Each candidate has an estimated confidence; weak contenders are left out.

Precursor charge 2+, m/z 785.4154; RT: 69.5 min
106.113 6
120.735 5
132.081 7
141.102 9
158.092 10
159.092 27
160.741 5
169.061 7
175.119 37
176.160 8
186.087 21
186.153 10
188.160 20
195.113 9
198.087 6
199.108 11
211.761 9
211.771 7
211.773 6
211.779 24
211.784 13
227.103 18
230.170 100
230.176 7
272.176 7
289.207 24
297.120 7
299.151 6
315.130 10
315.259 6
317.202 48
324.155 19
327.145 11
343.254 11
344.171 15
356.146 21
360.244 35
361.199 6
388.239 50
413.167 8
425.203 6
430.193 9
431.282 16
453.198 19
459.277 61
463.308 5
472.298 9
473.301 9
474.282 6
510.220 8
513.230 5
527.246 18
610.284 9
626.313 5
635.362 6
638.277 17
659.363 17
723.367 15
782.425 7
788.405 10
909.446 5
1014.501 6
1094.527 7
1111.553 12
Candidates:
- [TMT6plex]-SAAPPEEGQLWR (confidence 99%)
Mods: a TMT 6/10/11-plex tag on the N-terminus; Chemical formula: C67[13C]4H109N18[15N]O21; Precursor error: +0.8 ppm; Share of listed intensity explained: 69%; Backbone bonds with an ion: 9 of 11; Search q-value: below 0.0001; Neutral mass: 1568.816 Da
Peaks accounted for:
  175.12 y(1)
  361.20 y(2)
  474.28 y(3)
  659.36 y(5)
  788.41 y(6)
  1014.50 y(8)
  1111.55 y(9)
  317.20 b(1)
  388.24 b(2)
  459.28 b(3)
  782.43 b(6)
  158.09 y(1)-NH3
  344.17 y(2)-NH3
  1094.53 y(9)-NH3
  289.21 a(1)
  360.24 a(2)
  431.28 a(3)
  186.09 int. GQ
  195.11 int. PP
  199.11 int. PE-CO
  227.10 int. PE
  297.12 int. EGQ-H2O
  315.13 int. EGQ
  324.16 int. PPE
  356.15 int. PEE
  413.17 int. PEEG
  453.20 int. PPEE
  510.22 int. PPEEG
  638.28 int. PPEEGQ
  159.09 Imm-W
  230.17 cleaved tag

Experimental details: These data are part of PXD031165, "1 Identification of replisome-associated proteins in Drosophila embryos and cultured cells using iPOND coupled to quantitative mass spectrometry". Sample source (organism): Drosophila melanogaster. Sample details: material: whole embryos; time: 3-5 h after egg laying (post-MZT); extract: iPOND streptavidin pull-down of EdU-labelled nascent chromatin; multiplexed conditions: EdU pulse and thymidine chase replicates. The proteins underwent trypsin digestion. The peptide ions were fragmented by HCD.